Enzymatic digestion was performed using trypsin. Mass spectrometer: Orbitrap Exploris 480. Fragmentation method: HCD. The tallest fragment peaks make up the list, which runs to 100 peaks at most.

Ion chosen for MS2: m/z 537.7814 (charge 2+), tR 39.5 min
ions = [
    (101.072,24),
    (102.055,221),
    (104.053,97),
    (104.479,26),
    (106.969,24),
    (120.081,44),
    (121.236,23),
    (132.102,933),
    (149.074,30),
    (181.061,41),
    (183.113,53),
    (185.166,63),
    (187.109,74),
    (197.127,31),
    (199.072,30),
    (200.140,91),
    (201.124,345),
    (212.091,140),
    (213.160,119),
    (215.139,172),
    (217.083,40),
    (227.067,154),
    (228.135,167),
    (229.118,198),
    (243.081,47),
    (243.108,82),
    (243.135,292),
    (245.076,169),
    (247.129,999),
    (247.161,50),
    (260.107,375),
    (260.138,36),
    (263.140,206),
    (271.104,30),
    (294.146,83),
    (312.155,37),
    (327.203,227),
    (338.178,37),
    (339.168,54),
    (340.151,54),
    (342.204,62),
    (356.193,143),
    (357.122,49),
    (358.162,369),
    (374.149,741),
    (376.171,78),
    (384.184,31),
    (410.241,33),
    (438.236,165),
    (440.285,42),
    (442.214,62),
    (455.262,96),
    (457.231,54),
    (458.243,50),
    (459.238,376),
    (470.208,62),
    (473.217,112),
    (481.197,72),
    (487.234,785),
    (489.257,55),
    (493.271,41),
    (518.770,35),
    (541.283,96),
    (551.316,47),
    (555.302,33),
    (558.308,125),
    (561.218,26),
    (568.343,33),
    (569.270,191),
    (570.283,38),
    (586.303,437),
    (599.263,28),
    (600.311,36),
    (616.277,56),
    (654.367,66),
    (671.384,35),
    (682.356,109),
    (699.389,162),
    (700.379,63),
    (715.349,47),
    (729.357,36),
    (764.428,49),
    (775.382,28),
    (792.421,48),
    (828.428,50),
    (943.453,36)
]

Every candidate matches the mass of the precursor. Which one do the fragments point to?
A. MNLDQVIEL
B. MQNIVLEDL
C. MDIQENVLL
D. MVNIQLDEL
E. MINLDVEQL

Option B: MQNIVLEDL. The counts of b and y ions that match are 2 for A, 11 for B, 2 for C, 7 for D and 2 for E.

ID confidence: 99%
Ions assigned: 247.13 -> y2; 132.10 -> y1; 487.23 -> b4; 374.15 -> b3; 586.30 -> b5; 459.24 -> a4; 260.11 -> b2; 358.16 -> y3-H2O; 243.14 -> LE internal; 327.20 -> NIV internal; 102.06 -> imm E; 229.12 -> y2-H2O; 569.27 -> b5-NH3; 215.14 -> LE-CO internal; 245.08 -> ED internal; 228.14 -> NI internal; 699.39 -> b6; 227.07 -> ED-H2O internal; 356.19 -> QNI internal; 558.31 -> a5; 213.16 -> IV internal; 682.36 -> b6-NH3; 104.05 -> imm M; 455.26 -> QNIV internal; 200.14 -> NI-CO internal; 243.11 -> QN internal; 376.17 -> y3; 185.17 -> IV-CO internal; 342.20 -> VLE internal; 470.21 -> b4-NH3; 489.26 -> y4; 457.23 -> VLED internal; 828.43 -> b7; 357.12 -> b3-NH3; 243.08 -> b2-NH3; 440.29 -> NIVL internal; 217.08 -> ED-CO internal; 943.45 -> b8; 101.07 -> imm Q